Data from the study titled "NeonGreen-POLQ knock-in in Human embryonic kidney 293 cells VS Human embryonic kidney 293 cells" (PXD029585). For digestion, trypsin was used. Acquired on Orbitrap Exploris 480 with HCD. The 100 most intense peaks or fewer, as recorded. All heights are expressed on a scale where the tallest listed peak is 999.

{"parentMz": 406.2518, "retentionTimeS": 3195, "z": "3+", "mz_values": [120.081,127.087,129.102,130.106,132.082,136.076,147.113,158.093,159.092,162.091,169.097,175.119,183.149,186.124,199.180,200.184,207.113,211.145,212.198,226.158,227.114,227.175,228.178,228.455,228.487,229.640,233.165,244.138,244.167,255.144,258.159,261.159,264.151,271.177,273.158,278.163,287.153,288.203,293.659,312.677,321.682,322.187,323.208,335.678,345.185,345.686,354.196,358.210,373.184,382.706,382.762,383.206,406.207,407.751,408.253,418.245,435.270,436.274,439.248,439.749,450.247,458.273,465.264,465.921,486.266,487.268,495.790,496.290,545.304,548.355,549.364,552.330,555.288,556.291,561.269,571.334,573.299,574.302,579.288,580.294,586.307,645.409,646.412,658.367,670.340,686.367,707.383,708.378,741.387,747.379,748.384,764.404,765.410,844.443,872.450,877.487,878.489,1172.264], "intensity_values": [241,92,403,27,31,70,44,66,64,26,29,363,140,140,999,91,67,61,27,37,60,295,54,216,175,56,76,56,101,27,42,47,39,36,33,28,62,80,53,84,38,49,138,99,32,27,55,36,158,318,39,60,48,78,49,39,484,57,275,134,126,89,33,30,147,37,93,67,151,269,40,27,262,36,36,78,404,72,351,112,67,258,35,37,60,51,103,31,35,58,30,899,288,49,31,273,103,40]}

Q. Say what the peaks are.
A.
| m/z | ion |
|---|---|
| 175.119 | y1+ |
| 322.187 | y2+ |
| 450.247 | y3+ |
| 579.288 | y4+ |
| 707.383 | y5+ |
| 354.196 | y5++ |
| 764.404 | y6+ |
| 382.706 | y6++ |
| 877.487 | y7+ |
| 439.248 | y7++ |
| 495.790 | y8++ |
| 552.330 | y9++ |
| 227.175 | b2+ |
| 158.093 | y1-NH3+ |
| 747.379 | y6-NH3+ |
| 199.180 | a2+ |
| 186.124 | internal-GK |
| 120.081 | imm. F |
| 200.184 | a2+ 13C |
| 228.178 | b2+ 13C |
| 383.206 | y6++ 13C |
| 439.749 | y7++ 13C |
| 496.290 | y8++ 13C |
| 580.294 | y4+ 13C |
| 748.384 | y6-NH3+ 13C |
| 765.410 | y6+ 13C |
| 878.489 | y7+ 13C |

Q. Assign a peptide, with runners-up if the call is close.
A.
  LLLLGKEQFR (prob. 99%)
Likely co-fragmented peptide: SRELSPLFLR, charge 3, m/z 406.57; its peaks: b2+ 244.138, y2+ 288.203, b3+ 373.184, y3+ 435.270, b4+ 486.266, y4+ 548.355, b5+ 573.299, y5+ 645.409